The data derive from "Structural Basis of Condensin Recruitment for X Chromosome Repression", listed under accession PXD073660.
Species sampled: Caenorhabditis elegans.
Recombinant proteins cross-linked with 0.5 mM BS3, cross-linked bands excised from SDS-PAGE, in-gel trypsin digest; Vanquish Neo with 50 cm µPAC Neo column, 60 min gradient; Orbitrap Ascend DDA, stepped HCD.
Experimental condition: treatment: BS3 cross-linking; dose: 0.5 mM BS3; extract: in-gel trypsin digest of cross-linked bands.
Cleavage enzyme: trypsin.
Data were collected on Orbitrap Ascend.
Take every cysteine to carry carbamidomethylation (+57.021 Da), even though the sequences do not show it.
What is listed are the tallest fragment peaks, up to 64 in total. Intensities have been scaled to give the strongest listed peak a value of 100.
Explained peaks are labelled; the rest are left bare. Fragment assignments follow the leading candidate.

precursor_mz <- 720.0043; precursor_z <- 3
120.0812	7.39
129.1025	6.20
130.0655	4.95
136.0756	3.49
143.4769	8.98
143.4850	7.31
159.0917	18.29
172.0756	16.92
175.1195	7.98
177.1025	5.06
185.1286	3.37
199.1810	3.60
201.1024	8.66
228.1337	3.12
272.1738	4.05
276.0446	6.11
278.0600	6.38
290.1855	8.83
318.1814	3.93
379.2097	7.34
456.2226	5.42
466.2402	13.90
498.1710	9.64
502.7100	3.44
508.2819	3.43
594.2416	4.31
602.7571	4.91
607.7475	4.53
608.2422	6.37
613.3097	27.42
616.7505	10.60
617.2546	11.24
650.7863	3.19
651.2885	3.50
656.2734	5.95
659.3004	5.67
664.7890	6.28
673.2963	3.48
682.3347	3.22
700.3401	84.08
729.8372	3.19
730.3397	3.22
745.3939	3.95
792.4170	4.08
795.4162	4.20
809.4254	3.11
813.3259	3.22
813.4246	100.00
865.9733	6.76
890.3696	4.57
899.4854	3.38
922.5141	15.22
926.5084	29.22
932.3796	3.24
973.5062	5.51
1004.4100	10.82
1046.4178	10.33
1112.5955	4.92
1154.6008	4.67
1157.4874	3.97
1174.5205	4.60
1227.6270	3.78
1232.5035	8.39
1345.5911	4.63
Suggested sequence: not identified
Precursor neutral mass: 2156.991 Da